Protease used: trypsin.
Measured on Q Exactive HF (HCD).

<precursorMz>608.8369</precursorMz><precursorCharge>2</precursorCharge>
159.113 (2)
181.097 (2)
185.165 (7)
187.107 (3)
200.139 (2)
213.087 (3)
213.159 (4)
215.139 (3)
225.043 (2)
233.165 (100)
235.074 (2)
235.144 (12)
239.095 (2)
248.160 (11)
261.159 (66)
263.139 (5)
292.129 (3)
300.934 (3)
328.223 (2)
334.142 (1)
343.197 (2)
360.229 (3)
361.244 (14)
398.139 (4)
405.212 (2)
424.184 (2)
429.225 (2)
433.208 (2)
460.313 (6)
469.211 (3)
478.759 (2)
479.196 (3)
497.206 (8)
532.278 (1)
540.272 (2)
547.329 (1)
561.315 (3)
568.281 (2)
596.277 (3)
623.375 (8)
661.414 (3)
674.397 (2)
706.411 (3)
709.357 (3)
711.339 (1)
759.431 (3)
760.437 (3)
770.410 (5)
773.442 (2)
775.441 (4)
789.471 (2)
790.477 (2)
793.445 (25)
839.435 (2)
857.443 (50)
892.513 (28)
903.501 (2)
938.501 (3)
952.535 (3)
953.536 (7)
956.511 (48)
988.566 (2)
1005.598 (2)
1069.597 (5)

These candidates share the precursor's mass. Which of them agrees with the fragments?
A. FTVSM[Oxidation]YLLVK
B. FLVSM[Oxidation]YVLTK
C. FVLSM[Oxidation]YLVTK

B

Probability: 0.99
Peaks accounted for:
* 159.113 = int(VS-28)
* 185.165 = int(LV-28)
* 187.107 = int(VS)
* 213.159 = int(LV)
* 215.139 = int(LT)
* 233.165 = a2
* 235.074 = int(SM[Oxidation])
* 235.144 = int(YV-28)
* 248.160 = y2
* 261.159 = b2
* 263.139 = int(YV)
* 334.142 = int(VSM[Oxidation])
* 360.229 = b3
* 361.244 = y3
* 398.139 = int(SM[Oxidation]Y)
* 429.225 = y7^2
* 460.313 = y4
* 478.759 = y8^2
* 497.206 = int(VSM[Oxidation]Y)
* 623.375 = y5
* 706.411 = y6-64
* 770.410 = y6
* 793.445 = y7-64
* 839.435 = y7-18
* 857.443 = y7
* 892.513 = y8-64
* 938.501 = y8-18
* 956.511 = y8
* 1005.598 = y9-64
* 1069.597 = y9